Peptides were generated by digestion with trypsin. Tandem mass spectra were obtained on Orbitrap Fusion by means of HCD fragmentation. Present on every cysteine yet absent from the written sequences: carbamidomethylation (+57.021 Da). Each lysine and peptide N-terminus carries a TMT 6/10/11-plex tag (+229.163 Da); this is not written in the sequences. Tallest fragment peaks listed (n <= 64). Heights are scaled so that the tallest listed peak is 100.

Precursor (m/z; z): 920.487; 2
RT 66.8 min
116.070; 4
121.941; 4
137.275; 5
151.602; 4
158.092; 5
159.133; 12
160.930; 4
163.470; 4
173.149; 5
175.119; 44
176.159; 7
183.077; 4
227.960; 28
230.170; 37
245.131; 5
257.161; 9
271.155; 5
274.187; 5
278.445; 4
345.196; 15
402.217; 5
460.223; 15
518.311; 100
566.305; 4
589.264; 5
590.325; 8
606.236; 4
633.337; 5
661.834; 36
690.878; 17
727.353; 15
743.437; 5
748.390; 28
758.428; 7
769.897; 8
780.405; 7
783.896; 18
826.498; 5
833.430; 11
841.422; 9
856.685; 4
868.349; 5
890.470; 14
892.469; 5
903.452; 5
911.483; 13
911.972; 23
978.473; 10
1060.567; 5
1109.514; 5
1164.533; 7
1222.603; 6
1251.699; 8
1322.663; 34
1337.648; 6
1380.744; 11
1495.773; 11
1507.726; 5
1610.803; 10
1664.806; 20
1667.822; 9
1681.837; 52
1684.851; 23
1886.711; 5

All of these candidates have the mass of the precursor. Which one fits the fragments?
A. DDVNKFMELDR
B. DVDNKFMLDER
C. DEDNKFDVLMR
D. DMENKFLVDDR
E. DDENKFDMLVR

DDENKFDMLVR, option E. b and y ion matches: 8 for A, 5 for B, 13 for C, 5 for D and 19 for E.

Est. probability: 0.99
Assigned peaks: y1 at 175.119; y2 at 274.187; y4 at 518.311; y5 at 633.337; y6 at 780.405; y8 at 1251.699; y9 at 1380.744; y9++ at 690.878; y10 at 1495.773; y10++ at 748.390; b1 at 345.196; b2 at 460.223; b3 at 589.264; b5 at 1060.567; b7 at 1322.663; b7++ at 661.834; b8++ at 727.353; b9++ at 783.896; b10++ at 833.430; y1-NH3 at 158.092; y2-NH3 at 257.161; precursor-H2O++ at 911.483; precursor-NH3++ at 911.972; int(ML) at 245.131; intact tag at 230.170